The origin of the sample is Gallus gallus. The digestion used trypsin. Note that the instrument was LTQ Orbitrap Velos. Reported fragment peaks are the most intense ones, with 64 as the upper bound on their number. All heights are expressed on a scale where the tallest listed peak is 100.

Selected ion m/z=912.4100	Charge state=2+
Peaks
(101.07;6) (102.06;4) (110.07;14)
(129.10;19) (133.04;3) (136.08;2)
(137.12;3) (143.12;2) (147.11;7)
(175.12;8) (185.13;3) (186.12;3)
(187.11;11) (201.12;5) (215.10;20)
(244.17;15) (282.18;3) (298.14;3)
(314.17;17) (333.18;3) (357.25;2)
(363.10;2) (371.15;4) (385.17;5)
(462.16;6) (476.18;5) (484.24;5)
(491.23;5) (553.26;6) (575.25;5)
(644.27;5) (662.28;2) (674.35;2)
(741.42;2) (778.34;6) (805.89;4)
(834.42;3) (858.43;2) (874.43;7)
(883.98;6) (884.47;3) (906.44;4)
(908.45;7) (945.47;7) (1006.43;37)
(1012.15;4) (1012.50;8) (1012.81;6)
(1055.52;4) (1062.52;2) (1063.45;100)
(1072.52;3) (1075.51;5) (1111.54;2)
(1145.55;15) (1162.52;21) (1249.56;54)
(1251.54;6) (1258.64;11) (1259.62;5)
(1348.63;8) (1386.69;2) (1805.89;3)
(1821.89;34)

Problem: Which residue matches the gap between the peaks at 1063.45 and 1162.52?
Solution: The gap comes to 99.07. The residue that fits is valine (V), residue mass 99.07.

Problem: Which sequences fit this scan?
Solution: LSDC[Carbamidomethyl]VSVGPMGTESC[Carbamidomethyl]PK (90%)

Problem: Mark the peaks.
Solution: 102.06 = imm. E, 129.10 = y1-H2O, 133.04 = imm. C(cam), 147.11 = y1, 187.11 = int(VS), 201.12 = b2, 244.17 = y2, 298.14 = b3-H2O, 363.10 = int(SDC[Carbamidomethyl]), 462.16 = int(SDC[Carbamidomethyl]V), 476.18 = b4, 491.23 = y4, 575.25 = b5, 644.27 = b6-H2O, 662.28 = b6, 778.34 = y7, 1006.43 = y9, 1063.45 = y10, 1162.52 = y11, 1249.56 = y12, 1348.63 = y13

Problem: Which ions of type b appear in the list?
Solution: b2, b4, b5 and b6.

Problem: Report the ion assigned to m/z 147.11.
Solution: The identity of the m/z 147.11 peak is y1: the last residue (K), charge 1+.